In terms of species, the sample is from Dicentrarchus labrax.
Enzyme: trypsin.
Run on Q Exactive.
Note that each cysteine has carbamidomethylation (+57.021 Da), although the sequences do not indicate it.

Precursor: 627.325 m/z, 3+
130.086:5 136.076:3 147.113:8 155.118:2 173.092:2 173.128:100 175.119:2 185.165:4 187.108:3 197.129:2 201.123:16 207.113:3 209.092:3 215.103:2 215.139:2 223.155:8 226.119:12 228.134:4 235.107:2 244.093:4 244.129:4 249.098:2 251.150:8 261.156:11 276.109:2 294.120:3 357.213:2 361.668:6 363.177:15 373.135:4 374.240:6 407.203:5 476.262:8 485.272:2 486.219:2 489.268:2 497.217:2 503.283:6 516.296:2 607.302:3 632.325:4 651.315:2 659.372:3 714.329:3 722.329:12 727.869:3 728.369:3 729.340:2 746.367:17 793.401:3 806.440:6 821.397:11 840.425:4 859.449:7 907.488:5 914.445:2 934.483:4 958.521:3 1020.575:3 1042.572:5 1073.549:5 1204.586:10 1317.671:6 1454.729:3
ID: TVPQHIMDVINEELNK
Chance of being right: 99%
Modified residues: none | Theoretical neutral mass: 1878.9509 Da | Matched intensity: 77% | Bond coverage: 13 of 15 | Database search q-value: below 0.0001 | From protein: Lon protease homolog, mitochondrial (LONP1, A0A8P4G4S7) | Organism: Dicentrarchus labrax | Neutral mass: 1878.953 Da
Peak annotations: 130.086 -> y1-NH3; 147.113 -> y1; 173.128 -> a2; 187.108 -> DV-CO internal; 197.129 -> VP internal; 201.123 -> b2; 215.103 -> DV internal; 223.155 -> HI-CO internal; 226.119 -> PQ internal; 228.134 -> IN internal; 244.093 -> NE internal; 244.129 -> y2-NH3; 251.150 -> HI internal; 261.156 -> y2; 357.213 -> y3-NH3; 363.177 -> PQH internal; 373.135 -> NEE internal; 374.240 -> y3; 476.262 -> PQHI internal; 485.272 -> y4-H2O; 486.219 -> INEE internal; 497.217 -> HIMD internal; 503.283 -> y4; 607.302 -> PQHIM internal; 632.325 -> y5; 722.329 -> PQHIMD internal; 727.869 -> y12^2+; 728.369 -> y12^2+ M+1; 729.340 -> y6-NH3; 746.367 -> y6; 840.425 -> y14^2+; 859.449 -> y7; 958.521 -> y8; 1073.549 -> y9; 1204.586 -> y10; 1317.671 -> y11; 1454.729 -> y12